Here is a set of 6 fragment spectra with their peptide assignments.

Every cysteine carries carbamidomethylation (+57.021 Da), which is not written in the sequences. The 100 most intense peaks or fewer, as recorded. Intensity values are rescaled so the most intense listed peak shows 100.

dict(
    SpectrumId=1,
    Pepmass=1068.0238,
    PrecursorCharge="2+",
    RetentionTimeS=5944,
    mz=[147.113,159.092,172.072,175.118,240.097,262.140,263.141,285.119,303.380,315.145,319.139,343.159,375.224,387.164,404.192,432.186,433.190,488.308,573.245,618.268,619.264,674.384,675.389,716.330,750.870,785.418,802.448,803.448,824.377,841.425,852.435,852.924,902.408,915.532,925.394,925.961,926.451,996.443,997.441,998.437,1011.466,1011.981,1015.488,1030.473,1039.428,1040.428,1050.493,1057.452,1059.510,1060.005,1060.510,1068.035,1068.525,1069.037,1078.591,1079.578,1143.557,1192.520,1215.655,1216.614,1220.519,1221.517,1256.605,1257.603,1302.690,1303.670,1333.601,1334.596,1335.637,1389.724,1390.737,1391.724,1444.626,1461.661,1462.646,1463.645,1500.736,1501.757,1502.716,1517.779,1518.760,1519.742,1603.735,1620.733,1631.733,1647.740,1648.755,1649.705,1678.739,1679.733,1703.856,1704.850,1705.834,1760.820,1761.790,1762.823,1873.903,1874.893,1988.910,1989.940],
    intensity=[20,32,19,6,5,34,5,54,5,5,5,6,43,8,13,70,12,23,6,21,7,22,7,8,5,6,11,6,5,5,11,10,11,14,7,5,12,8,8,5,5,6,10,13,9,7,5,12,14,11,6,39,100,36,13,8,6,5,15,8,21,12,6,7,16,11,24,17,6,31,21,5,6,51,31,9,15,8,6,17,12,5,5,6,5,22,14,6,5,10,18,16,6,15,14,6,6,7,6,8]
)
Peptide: (+42.01)-AGNFWQSSHYLQWILDK
Conf.: very strong
Annotated peaks: y1 (147.113), y2 (262.140), y3 (375.224), y4 (488.308), y5 (674.384), y6 (802.448), y7 (915.532), y8 (1078.591), y9 (1215.655), y10 (1302.690), y11 (1389.724), y12 (1517.779), y13 (1703.856), y13 2+ (852.435), y14 2+ (925.961), b3 (285.119), b4 (432.186), b5 (618.268), b9 (1057.452), b10 (1220.519), b11 (1333.601), b12 (1461.661), b13 (1647.740), b13 2+ (824.377), b14 (1760.820), b15 (1873.903), b16 (1988.910), y6-NH3 (785.418), y12-NH3 (1500.736), y12-NH3 2+ (750.870), b9-H2O (1039.428), b12-NH3 (1444.626), a4 (404.192), a10 (1192.520), precursor-NH3 2+ (1059.510), internal GN (172.072), internal WQ (315.145), internal GNF (319.139), immonium W (159.092), y2 isotope (263.141), b4 isotope (433.190), y5 isotope (675.389), y6 isotope (803.448), b9-H2O isotope (1040.428), precursor-NH3 2+ isotope (1060.005), precursor-NH3 2+ 2nd isotope (1060.510), b10 isotope (1221.517), b11 isotope (1334.596), y11 isotope (1390.737), b13 isotope (1648.755), y13 isotope (1704.850), b15 isotope (1874.893)

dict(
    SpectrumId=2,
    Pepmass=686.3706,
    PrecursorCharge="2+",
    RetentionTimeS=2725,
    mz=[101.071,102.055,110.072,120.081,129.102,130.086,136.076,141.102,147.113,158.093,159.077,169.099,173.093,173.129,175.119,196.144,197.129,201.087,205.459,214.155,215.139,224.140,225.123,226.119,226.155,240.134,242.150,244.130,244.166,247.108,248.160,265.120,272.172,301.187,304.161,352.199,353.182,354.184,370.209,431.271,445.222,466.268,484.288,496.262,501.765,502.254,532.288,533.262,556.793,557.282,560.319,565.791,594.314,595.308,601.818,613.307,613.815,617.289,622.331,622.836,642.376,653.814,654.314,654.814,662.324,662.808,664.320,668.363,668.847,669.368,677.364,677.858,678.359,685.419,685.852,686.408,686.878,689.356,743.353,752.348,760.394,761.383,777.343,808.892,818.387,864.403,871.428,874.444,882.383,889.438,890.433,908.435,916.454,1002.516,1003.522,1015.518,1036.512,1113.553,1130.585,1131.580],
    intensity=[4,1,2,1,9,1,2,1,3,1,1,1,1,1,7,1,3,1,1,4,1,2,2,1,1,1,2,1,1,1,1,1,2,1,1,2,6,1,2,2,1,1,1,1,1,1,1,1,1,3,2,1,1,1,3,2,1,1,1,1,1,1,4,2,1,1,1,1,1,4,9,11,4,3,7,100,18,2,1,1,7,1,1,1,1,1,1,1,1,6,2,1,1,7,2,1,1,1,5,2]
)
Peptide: QLQLEAEEQRK
Conf.: very strong
Annotated peaks: y1 (147.113), y3 (431.271), y4 (560.319), y5 (689.356), y6 (760.394), y7 (889.438), y7 2+ (445.222), y8 (1002.516), y8 2+ (501.765), y9 (1130.585), y9 2+ (565.791), y10 2+ (622.331), b2 (242.150), b3 (370.209), b10 2+ (613.307), y1-H2O (129.102), y1-NH3 (130.086), y7-H2O (871.428), y9-NH3 (1113.553), y9-H2O 2+ (556.793), y9-NH3 2+ (557.282), b2-H2O (224.140), b2-NH3 (225.123), b3-H2O (352.199), b3-NH3 (353.182), b4-NH3 (466.268), b5-H2O (594.314), b5-NH3 (595.308), a1 (101.071), a2 (214.155), precursor-H2O 2+ (677.364), precursor-NH3 2+ (677.858), internal EA-CO (173.093), internal EA (201.087), immonium E (102.055), b3-NH3 isotope (354.184), y10 2+ isotope (622.836), precursor-NH3 2+ isotope (678.359), y8 isotope (1003.522), y9 isotope (1131.580)

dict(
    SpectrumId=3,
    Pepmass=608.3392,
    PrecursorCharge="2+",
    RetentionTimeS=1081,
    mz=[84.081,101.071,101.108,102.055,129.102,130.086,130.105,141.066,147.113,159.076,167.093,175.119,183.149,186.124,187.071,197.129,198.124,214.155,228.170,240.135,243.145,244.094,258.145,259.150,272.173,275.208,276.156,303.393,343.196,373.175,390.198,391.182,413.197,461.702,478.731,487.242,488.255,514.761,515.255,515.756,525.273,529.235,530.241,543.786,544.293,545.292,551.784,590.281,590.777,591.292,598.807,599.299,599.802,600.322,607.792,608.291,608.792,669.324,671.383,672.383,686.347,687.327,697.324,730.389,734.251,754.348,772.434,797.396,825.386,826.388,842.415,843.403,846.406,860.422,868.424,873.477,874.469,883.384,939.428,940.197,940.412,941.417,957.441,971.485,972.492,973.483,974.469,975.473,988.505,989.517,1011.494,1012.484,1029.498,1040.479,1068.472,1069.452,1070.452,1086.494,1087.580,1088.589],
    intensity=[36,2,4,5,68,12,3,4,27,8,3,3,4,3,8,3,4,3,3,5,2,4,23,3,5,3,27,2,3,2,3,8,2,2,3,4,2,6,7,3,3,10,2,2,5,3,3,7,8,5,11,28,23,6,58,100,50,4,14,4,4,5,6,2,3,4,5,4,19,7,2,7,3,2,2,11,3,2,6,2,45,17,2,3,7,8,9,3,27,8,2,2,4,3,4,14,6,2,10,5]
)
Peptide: KVDTTPNQGKK
Conf.: very strong
Annotated peaks: y1 (147.113), y2 (275.208), y6 (671.383), y7 (772.434), y8 (873.477), y9 (988.505), y10 (1087.580), y10 2+ (544.293), b2 (228.170), b3 (343.196), y1-H2O (129.102), y1-NH3 (130.086), y9-NH3 (971.485), a1 (101.108), immonium K-NH3 (84.081), immonium Q (101.071), y1-H2O isotope (130.105), y6 isotope (672.383), y9 isotope (989.517), y10 isotope (1088.589)

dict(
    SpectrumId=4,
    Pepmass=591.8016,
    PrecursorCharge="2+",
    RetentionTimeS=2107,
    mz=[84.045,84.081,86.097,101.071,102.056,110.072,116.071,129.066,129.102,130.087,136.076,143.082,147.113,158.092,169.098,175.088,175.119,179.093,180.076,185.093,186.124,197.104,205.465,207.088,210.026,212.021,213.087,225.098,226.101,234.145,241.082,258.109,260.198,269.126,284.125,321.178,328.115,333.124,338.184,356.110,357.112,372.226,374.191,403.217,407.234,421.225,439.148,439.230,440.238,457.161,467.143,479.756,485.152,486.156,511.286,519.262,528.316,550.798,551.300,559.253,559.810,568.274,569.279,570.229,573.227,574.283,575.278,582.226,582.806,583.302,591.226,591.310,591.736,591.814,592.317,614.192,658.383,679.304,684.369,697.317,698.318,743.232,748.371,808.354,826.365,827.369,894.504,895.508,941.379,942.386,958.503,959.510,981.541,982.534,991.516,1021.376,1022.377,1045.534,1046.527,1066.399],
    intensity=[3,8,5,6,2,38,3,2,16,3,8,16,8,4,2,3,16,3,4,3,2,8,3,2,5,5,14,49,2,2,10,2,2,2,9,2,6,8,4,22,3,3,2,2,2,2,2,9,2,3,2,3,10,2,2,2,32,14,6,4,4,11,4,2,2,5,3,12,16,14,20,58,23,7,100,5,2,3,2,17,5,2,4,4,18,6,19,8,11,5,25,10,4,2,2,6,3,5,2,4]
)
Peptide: HSPLTQM(+15.99)GPAK
Conf.: very strong
Annotated peaks: y1 (147.113), y4 (372.226), y5 (519.262), y7 (748.371), y9 (958.503), y9 2+ (479.756), y10 (1045.534), b2 (225.098), y1-H2O (129.102), y1-NH3 (130.087), y7-CH4SO (684.369), y9-CH4SO (894.504), y10-CH4SO (981.541), b2-H2O (207.088), a2 (197.104), internal QM(+15.99)G (333.124), immonium Q-NH3 (84.045), immonium K-NH3 (84.081), immonium L/I (86.097), immonium Q (101.071), immonium H (110.072), b2 isotope (226.101), y9-CH4SO isotope (895.508), y9 isotope (959.510)

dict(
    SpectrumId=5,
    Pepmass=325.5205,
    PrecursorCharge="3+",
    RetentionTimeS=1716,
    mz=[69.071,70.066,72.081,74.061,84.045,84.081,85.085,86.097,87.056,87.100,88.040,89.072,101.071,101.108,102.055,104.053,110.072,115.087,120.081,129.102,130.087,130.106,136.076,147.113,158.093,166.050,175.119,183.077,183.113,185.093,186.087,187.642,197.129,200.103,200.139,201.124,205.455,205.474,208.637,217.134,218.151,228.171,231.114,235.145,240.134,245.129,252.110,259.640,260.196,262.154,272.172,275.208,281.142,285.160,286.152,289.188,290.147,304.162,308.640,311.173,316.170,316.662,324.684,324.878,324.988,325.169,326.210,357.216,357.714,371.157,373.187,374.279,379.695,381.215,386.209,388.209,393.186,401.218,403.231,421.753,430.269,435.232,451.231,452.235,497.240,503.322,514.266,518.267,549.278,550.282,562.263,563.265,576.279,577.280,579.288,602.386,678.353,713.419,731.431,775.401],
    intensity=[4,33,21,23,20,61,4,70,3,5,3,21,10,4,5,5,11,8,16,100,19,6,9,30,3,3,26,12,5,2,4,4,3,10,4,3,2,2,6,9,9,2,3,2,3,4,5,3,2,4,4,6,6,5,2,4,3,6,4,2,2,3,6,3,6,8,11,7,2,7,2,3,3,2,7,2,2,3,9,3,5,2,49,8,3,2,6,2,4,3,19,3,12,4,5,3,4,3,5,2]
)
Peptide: AKPFQNAAK
Conf.: very strong
Annotated peaks: y1 (147.113), y1 2+ (74.061), y2 (218.151), y3 (289.188), y4 (403.231), y6 (678.353), y7 2+ (388.209), b2 (200.139), y1-H2O (129.102), y1-NH3 (130.087), y2-NH3 (201.124), y4-NH3 (386.209), y5-NH3 (514.266), y7-NH3 2+ (379.695), b2-NH3 (183.113), internal PFQ (373.187), immonium P (70.066), immonium Q-NH3 (84.045), immonium K-NH3 (84.081), immonium N (87.056), immonium Q (101.071), immonium K (101.108), immonium F (120.081), immonium K-NH3 isotope (85.085), y1-H2O isotope (130.106)

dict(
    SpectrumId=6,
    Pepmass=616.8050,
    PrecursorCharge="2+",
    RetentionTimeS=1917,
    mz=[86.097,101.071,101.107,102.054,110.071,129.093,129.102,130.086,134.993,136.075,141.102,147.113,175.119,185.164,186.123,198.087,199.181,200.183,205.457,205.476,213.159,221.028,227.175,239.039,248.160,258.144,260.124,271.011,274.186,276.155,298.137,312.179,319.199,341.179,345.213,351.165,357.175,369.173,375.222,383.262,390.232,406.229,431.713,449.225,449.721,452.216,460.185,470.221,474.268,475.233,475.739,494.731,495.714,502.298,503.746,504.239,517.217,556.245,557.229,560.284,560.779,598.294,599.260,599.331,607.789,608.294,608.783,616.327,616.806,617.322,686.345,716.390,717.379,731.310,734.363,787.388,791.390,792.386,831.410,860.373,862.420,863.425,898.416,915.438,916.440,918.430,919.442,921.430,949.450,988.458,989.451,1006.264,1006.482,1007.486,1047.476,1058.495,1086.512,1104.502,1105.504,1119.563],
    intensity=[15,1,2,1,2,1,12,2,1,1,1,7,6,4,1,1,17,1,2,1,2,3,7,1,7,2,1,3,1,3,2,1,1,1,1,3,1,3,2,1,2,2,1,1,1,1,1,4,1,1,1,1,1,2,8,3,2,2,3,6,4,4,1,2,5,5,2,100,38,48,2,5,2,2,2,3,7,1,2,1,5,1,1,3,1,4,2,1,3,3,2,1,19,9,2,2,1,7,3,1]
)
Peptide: KGESDGAYIHR
Conf.: very strong
Annotated peaks: y1 (175.119), y2 (312.179), y6 (716.390), y7 (831.410), y8 (918.430), y9 (1047.476), y10 (1104.502), b2 (186.123), b5 (517.217), b9 (921.430), b10 (1058.495), y10-H2O (1086.512), b3-NH3 (298.137), b6-H2O (556.245), b6-NH3 (557.229), b9-H2O 2+ (452.216), a1 (101.107), precursor-H2O 2+ (607.789), precursor-NH3 2+ (608.294), precursor 2+ (616.806), immonium L/I (86.097), immonium E (102.054), immonium H (110.071), immonium Y (136.075), y8 isotope (919.442), y10 isotope (1105.504)

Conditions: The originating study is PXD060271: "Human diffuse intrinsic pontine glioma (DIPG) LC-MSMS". Species: Homo sapiens. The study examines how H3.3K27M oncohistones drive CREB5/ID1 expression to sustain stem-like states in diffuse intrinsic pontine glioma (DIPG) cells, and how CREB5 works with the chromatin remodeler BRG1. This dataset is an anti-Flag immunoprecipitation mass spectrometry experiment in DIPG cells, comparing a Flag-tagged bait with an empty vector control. Enzyme used for proteolysis: trypsin. Acquisition details: instrument Q Exactive HF, fragmentation HCD.